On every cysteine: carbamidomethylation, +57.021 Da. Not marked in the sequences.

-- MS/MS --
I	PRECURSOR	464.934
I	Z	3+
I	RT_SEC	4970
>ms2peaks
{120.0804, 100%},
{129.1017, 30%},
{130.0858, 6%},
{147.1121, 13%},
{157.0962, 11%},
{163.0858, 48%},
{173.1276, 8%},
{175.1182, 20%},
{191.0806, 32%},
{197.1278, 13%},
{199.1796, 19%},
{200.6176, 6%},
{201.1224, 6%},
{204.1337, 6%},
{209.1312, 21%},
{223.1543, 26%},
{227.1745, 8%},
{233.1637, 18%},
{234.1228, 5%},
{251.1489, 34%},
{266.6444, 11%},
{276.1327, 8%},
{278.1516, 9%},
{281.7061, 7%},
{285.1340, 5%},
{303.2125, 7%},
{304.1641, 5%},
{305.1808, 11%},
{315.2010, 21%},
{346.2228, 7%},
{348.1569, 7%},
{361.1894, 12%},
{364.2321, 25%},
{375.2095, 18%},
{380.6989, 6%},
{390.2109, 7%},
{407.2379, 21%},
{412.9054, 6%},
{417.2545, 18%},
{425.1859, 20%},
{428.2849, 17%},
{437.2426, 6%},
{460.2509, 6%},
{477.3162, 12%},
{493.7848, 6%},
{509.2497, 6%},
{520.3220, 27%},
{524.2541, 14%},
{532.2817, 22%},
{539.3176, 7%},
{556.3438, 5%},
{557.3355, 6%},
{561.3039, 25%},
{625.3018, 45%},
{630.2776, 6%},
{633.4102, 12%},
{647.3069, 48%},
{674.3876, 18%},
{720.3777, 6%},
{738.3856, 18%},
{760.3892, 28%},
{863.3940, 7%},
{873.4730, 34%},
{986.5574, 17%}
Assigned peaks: 129.1017: a1, 157.0962: b1, 175.1182: y1, 200.6176: y3-NH3++, 209.1312: y3++, 266.6444: y4++, 303.2125: y2, 364.2321: int. LHI, 375.2095: y9+++, 380.6989: y6++, 407.2379: b3, 412.9054: y10+++, 417.2545: y3, 437.2426: y7++, 477.3162: int. LHII, 493.7848: y8++, 520.3220: b4, 532.2817: y4, 630.2776: y5-NH3, 633.4102: b5, 647.3069: y5, 760.3892: y6, 873.4730: y7, 986.5574: y8
Candidate sequences: {"(+43.01)-LLHIIIDDNKR": "99%"}
Formula: C61H105N19O18; Calculated monoisotopic mass: 1391.7885 Da; Intensity explained: 39%; Bonds covered: 10 of 10; Source protein: Condensin complex subunit 3 (NCAPG, Q9BPX3); Location: 448-458; Order taken from the database: none

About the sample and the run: This one is from Homo sapiens. The sample: run type: fraction series; strain: HEK293; material: cells; dose: 1 mg peptide; fraction: 03. Protease used: trypsin. Spectra were acquired by HCD fragmentation.